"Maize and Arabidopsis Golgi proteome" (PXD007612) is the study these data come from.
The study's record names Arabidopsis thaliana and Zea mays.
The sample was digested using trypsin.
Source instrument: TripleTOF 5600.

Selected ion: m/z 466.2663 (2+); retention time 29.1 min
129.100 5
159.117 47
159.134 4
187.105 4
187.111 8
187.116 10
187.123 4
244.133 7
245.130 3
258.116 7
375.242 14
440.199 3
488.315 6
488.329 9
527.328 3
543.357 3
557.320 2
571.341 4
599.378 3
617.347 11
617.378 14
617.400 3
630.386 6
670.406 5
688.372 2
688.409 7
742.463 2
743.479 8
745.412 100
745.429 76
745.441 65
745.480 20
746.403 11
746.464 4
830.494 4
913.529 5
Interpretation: SVGAELLSR (99%)
Modified residues: none
Elemental formula: C39H70N12O14
Calculated monoisotopic mass: 930.5134 Da
Bonds covered: 5 of 8
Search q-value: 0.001
Observed mass: 930.518 Da
Order taken from the database: S1-V2, L7-R9
Fragment ions:
mz,ion
745.429,y7
159.117,a2
375.242,y3
617.347,y5
688.409,y6
244.133,b3
258.116,internal GAE
488.315,y4
670.406,y6-H2O
187.105,b2
245.130,y2-NH3
599.378,y5-H2O
557.320,b6